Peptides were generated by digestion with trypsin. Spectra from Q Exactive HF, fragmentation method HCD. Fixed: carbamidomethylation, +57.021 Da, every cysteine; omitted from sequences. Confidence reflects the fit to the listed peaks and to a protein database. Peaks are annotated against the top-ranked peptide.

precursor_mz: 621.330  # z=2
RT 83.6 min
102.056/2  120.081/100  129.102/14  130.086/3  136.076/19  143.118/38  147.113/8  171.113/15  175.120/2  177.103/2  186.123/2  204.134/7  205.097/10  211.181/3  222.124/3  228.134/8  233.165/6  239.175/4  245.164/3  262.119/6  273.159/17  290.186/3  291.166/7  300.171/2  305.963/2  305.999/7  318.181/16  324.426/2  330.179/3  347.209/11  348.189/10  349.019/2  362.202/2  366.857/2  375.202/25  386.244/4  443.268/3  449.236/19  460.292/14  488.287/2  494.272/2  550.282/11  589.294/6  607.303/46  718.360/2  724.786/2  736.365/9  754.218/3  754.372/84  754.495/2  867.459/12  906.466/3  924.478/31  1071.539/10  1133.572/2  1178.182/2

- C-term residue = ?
  Lysine, written K.

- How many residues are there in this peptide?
  Residue count: 13.

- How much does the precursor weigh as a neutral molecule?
  1240.645 Da = 2 × (m/z − 1.00728).

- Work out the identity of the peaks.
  {"Imm-F": 120.081, "y1-H2O": 129.102, "y1-NH3": 130.086, "a2": 143.118, "y1": 147.113, "b2": 171.113, "int FG-CO": 177.103, "y2-H2O": 186.123, "y2": 204.134, "int FG": 205.097, "y3-H2O": 273.159, "a3": 290.186, "y3": 291.166, "b3-H2O": 300.171, "b3": 318.181, "y4-H2O": 330.179, "a4": 347.209, "y4": 348.189, "b4": 375.202, "y5": 449.236, "a5": 460.292, "b5": 488.287, "y6": 550.282, "y7-H2O": 589.294, "y7": 607.303, "y8-H2O": 736.365, "y8": 754.372, "y9": 867.459, "y10-H2O": 906.466, "y10": 924.478, "y11": 1071.539}

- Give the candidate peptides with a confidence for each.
  #1 GLFGIFGTTGSGK (0.99)

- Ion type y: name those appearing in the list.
  y1, y2, y3, y4, y5, y6, y7, y8, y9, y10 and y11.

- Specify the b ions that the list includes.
  b2, b3, b4 and b5.